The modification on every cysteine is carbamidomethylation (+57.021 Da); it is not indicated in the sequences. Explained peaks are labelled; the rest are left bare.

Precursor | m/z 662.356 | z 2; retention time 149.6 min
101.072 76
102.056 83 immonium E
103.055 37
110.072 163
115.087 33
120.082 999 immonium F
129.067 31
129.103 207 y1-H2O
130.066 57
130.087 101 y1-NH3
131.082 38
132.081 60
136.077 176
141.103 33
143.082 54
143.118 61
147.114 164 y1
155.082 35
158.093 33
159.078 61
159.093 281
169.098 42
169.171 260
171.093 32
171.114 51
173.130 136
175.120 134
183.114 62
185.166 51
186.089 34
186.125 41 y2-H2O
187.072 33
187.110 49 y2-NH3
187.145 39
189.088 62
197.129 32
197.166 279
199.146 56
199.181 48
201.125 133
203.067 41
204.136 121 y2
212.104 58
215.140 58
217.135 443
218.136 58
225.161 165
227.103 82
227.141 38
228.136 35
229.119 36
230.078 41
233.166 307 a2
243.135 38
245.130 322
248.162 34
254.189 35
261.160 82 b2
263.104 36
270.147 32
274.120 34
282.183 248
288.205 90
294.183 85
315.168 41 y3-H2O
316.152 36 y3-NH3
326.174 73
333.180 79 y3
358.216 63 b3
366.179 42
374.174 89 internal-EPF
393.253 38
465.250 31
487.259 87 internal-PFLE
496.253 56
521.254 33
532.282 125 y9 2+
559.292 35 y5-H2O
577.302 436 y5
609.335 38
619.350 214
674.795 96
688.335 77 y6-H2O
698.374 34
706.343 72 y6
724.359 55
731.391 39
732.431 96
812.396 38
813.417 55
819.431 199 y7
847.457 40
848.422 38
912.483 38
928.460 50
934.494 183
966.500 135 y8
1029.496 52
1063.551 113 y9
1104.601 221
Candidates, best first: {"FLPFLEPFEGK": "near certain, 99%"}
Mods: none
Molecular formula: C67H94N12O16
Calculated monoisotopic mass: 1322.6911 Da
Share of listed intensity explained: 37%
Observed mass: 1322.697 Da
Stretches of unproven order: F1-L2, P7-F8

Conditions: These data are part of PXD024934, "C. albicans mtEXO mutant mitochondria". Organism(s): Candida albicans. Sample details: material: isolated mitochondria; extract: FASP trypsin digest. Enzyme: trypsin. Tandem mass spectra were obtained on LTQ Orbitrap Elite by means of HCD fragmentation.